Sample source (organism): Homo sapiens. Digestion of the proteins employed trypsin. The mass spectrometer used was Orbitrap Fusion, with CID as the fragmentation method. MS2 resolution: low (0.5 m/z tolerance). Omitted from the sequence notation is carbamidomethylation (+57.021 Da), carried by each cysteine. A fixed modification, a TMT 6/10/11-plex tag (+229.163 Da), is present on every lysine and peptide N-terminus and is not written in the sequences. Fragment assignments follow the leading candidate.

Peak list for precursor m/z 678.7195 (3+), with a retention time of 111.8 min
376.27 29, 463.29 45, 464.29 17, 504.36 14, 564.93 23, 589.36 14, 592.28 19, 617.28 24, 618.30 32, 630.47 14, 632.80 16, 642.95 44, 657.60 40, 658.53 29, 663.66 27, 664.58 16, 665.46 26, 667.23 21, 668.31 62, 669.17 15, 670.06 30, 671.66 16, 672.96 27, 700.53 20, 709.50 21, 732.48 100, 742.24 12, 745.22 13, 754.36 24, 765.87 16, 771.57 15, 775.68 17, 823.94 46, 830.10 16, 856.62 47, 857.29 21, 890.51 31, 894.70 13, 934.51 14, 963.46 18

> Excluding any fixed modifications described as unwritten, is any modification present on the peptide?
Nope.

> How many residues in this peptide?
Peptide length = 14 residues.

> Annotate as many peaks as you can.
376.27: y1 | 504.36: y2 | 564.93: b8++ | 617.28: y3 | 630.47: b9++ | 632.80: y9++ | 672.96: precursor-H2O+++ | 700.53: b11-H2O++ | 709.50: b11++ | 765.87: b12++ | 771.57: b5 | 830.10: b13++ | 934.51: b6 | 963.46: y7

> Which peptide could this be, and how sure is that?
1. TEVVIYHGMSALQK (99%)

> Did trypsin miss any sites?
Zero missed sites.

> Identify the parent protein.
Chromodomain-helicase-DNA-binding protein 1-like (CHD1L, Q86WJ1), residues 274 to 287.

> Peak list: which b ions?
b5, b6, b8, b9, b11, b12 and b13.

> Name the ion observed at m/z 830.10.
Ion: b13++. m/z: 830.10. Corresponds to the first 13 residues (TEVVIYHGMSALQ), charge 2+.